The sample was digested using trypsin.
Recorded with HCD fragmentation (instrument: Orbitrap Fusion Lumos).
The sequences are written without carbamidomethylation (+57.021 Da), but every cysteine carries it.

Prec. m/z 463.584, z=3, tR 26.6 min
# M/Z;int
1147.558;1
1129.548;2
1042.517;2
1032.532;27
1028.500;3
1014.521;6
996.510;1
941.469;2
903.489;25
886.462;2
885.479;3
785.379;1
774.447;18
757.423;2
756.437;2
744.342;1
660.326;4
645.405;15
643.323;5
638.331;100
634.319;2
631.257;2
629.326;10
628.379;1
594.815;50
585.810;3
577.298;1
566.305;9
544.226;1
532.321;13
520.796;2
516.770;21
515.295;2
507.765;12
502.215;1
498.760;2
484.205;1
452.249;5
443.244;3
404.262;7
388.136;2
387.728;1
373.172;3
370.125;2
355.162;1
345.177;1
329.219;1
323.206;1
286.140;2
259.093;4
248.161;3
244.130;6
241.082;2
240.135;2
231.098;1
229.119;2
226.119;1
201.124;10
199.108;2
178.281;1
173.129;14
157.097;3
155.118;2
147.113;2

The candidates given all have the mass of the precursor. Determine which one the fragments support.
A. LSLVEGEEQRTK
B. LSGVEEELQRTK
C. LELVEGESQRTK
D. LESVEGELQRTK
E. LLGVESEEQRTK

Answer: B (LSGVEEELQRTK).

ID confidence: firm
Peaks accounted for: 147.113 (y1+), 248.161 (y2+), 404.262 (y3+), 532.321 (y4+), 645.405 (y5+), 323.206 (y5++), 774.447 (y6+), 387.728 (y6++), 903.489 (y7+), 452.249 (y7++), 1032.532 (y8+), 516.770 (y8++), 566.305 (y9++), 594.815 (y10++), 638.331 (y11++), 201.124 (b2+), 744.342 (b7+), 515.295 (y4-NH3+), 628.379 (y5-NH3+), 756.437 (y6-H2O+), 757.423 (y6-NH3+), 885.479 (y7-H2O+), 886.462 (y7-NH3+), 443.244 (y7-H2O++), 1014.521 (y8-H2O+), 507.765 (y8-H2O++), 585.810 (y10-H2O++), 629.326 (y11-H2O++), 240.135 (b3-H2O+), 173.129 (a2+), 157.097 (internal GV), 226.119 (internal SGV-H2O), 229.119 (internal VE), 231.098 (internal EE-CO), 241.082 (internal EE-H2O), 244.130 (internal SGV), 259.093 (internal EE), 286.140 (internal GVE), 370.125 (internal EEE-H2O), 373.172 (internal SGVE), 388.136 (internal EEE)